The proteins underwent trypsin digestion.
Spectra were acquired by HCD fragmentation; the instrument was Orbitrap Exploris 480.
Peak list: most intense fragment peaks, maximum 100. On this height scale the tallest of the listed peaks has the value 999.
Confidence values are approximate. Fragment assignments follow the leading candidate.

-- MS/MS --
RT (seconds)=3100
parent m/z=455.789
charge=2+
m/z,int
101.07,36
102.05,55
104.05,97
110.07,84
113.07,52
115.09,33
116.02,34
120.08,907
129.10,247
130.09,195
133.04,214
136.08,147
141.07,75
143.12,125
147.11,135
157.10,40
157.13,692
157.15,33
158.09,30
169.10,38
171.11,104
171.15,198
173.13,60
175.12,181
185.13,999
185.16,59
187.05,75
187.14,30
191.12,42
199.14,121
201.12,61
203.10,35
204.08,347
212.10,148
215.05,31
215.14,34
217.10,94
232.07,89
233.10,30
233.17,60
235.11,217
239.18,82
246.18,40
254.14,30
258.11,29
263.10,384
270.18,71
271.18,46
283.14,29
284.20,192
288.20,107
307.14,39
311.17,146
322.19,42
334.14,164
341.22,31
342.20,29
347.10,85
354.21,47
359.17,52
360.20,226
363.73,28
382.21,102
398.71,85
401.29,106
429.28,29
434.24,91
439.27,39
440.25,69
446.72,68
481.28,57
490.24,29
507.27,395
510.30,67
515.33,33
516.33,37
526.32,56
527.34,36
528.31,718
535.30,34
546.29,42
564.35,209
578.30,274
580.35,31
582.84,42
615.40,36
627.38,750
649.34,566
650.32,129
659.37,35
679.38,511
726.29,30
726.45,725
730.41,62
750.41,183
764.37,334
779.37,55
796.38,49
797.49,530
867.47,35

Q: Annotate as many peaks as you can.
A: 147.11 (y1+), 246.18 (y2+), 528.31 (y5+), 627.38 (y6+), 726.45 (y7+), 363.73 (y7++), 797.49 (y8+), 185.13 (b2+), 284.20 (b3+), 129.10 (y1-H2O+), 130.09 (y1-NH3+), 439.27 (y4-H2O+), 440.25 (y4-NH3+), 157.13 (a2+), 270.18 (internal-AVV), 283.14 (internal-APN), 311.17 (internal-PNV), 341.22 (internal-AVVA), 382.21 (internal-VAPN)

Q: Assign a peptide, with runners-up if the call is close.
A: IAVVAPNVK [99%]
Further peaks fit a co-eluting peptide: C[Carbamidomethyl]ADYILR [z=2] - 175.12 (y1+), 232.07 (b2+), 288.20 (y2+), 347.10 (b3+), 401.29 (y3+), 564.35 (y4+), 679.38 (y5+), 750.41 (y6+)